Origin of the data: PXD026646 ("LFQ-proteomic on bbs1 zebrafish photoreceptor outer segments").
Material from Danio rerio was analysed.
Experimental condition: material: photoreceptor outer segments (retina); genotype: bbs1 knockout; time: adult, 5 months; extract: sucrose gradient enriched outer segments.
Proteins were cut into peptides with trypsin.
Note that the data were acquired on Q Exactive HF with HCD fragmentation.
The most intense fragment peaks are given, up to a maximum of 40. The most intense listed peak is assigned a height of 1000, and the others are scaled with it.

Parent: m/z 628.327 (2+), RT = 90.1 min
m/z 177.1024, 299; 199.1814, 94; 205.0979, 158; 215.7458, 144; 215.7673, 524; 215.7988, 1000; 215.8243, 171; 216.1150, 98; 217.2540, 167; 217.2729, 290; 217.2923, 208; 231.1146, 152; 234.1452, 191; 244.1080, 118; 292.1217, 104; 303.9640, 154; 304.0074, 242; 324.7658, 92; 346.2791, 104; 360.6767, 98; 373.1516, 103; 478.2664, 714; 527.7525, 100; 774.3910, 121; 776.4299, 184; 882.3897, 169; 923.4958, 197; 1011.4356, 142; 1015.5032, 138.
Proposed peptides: {"GFQFNALPFSK": 0.99}
Molecular formula: C61H86N14O15
Monoisotopic mass: 1254.6397 Da
Share of listed intensity explained: 28%
Bonds covered: 5 of 10
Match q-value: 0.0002
Species: Danio rerio
Order not shown by the fragments: G1-F2, N5-L7, P8-F9, S10-K11
Fragment ions: 177.1024: a2, 205.0979: b2, 234.1452: y2, 478.2664: y4, 776.4299: y7, 923.4958: y8